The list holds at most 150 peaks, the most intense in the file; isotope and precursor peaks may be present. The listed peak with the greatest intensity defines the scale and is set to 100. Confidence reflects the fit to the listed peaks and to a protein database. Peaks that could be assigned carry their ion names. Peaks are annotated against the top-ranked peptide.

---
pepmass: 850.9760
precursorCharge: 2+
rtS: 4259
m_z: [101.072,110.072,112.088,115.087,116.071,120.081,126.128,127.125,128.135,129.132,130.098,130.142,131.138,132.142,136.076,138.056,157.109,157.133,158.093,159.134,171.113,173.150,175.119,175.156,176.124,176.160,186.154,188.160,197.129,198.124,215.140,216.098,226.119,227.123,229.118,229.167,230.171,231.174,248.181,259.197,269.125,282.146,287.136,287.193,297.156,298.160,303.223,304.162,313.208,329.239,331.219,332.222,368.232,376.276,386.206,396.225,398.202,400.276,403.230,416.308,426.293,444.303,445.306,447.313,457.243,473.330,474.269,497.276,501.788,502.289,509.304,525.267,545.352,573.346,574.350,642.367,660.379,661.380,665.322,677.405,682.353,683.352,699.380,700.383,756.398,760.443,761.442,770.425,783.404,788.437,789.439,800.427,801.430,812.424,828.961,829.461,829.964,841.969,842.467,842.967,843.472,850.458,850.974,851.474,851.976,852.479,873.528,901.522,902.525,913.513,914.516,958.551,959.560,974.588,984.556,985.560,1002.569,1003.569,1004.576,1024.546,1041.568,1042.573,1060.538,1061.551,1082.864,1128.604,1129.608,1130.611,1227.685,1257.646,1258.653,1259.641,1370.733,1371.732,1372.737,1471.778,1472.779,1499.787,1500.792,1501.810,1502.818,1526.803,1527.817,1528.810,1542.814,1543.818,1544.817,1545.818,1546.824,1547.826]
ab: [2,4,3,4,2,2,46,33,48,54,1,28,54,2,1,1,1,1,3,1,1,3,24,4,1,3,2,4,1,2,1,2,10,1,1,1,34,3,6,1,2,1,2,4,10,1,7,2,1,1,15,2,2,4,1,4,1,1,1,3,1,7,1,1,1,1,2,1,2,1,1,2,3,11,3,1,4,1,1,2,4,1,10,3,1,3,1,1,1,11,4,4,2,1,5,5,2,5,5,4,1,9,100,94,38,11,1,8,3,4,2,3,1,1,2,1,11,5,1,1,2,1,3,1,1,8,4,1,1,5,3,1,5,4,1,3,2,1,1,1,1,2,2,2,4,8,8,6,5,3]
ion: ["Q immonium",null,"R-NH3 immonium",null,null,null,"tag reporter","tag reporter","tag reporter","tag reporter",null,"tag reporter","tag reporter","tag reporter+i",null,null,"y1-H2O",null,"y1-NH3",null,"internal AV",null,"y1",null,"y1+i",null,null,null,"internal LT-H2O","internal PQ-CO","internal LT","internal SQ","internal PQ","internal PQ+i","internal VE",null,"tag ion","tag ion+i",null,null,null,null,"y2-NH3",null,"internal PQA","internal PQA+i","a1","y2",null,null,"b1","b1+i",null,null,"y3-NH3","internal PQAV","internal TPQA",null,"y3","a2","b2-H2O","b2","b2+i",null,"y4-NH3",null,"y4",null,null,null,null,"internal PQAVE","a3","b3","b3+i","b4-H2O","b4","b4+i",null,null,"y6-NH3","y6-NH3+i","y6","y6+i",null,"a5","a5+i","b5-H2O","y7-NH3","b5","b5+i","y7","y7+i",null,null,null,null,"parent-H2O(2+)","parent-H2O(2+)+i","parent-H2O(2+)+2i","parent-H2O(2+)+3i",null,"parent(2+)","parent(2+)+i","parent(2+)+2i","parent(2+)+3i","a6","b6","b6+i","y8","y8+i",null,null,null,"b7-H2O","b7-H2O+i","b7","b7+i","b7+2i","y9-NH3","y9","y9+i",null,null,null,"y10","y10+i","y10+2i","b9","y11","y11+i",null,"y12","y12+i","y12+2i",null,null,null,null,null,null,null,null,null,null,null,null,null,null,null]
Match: (tmt)-TLESQLTPQAVER
ID confidence: high, 99%
Runners-up: none found
Error: +3.9 ppm
Source protein: Serpin family D member 1 (SERPIND1, F6R4P6)
Organism: Bos taurus
Precursor neutral mass: 1699.937 Da
Stretches of unproven order: P8-Q9

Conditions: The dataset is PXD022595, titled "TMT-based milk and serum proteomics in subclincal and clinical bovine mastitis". Material from Bos taurus was analysed. The peptides result from digestion with trypsin. Measured on Q Exactive.